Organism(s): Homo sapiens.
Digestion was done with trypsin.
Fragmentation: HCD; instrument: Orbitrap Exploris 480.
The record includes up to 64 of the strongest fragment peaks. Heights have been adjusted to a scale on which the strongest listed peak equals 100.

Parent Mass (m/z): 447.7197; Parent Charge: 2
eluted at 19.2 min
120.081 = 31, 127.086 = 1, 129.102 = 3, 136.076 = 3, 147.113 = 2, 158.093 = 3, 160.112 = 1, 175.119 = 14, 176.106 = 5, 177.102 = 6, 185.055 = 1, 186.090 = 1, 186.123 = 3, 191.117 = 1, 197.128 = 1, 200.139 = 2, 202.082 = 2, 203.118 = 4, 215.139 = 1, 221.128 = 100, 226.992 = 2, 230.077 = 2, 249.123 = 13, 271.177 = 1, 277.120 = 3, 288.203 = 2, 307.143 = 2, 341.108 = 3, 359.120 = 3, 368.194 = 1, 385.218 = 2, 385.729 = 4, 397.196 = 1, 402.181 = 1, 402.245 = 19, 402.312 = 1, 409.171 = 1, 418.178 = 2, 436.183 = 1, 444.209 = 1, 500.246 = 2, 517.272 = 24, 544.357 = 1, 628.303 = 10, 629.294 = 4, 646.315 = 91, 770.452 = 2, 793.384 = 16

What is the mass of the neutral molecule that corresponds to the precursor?
893.425 Da [(m/z − 1.00728) × 2].

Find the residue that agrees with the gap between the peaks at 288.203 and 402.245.
Here the gap is 114.042, a match for asparagine (N) with its residue mass of 114.043.

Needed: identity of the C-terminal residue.
R, that is, arginine.

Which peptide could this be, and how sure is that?
- TFEDNIR (99%)

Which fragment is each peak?
221.128 = a_2, 646.315 = y_5, 120.081 = Imm-F, 517.272 = y_4, 402.245 = y_3, 793.384 = y_6, 175.119 = y_1, 249.123 = b_2, 628.303 = y_5-H2O, 629.294 = y_5-NH3, 359.120 = internal-EDN, 277.120 = internal-FE, 158.093 = y_1-NH3, 341.108 = internal-EDN-H2O, 385.218 = y_3-NH3, 288.203 = y_2, 500.246 = y_4-NH3, 230.077 = internal-DN, 202.082 = internal-DN-CO, 397.196 = y_6++, 271.177 = y_2-NH3